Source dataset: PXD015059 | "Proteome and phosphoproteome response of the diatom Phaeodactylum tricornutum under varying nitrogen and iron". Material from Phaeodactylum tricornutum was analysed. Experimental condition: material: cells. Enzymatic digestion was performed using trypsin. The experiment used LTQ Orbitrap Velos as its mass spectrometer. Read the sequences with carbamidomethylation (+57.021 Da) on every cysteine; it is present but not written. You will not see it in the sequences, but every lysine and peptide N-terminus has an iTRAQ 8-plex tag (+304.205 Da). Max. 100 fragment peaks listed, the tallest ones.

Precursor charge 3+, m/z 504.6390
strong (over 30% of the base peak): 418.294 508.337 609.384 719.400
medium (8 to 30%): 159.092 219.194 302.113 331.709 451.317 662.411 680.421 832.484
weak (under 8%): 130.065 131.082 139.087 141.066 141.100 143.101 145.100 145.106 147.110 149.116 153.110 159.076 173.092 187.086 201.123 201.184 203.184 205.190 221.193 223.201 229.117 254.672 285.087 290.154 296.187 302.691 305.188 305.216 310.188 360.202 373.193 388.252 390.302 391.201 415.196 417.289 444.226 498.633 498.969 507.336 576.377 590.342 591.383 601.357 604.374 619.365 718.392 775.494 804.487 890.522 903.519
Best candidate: LWDIATGK (high)
Molecular formula: C56[13C]14H114N16[15N]2O18
Calculated mass: 1510.8969 Da
Mass error: -1.1 ppm
Share of listed intensity explained: 79%
Cleavages seen: 7 of 7
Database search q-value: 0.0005
Organism: Phaeodactylum tricornutum
Neutral mass: 1510.895 Da
Residues the ladder does not order: none
Identified fragments:
131.082,int TG-28
141.066,int TG-18
159.076,int TG
159.092,imm(W)
173.092,int AT
201.123,int DI-28
229.117,int DI
254.672,y2^2
296.187,y3-18^2
302.113,int WD
331.709,y4-18^2
388.252,y5-18^2
390.302,a1
415.196,int WDI
418.294,b1
451.317,y1
498.633,parent-18^3
498.969,parent-18^3 M+1
508.337,y2
576.377,a2
604.374,b2
609.384,y3
662.411,y4-18
680.421,y4
719.400,b3
775.494,y5-18
804.487,a4
832.484,b4
890.522,y6-18
903.519,b5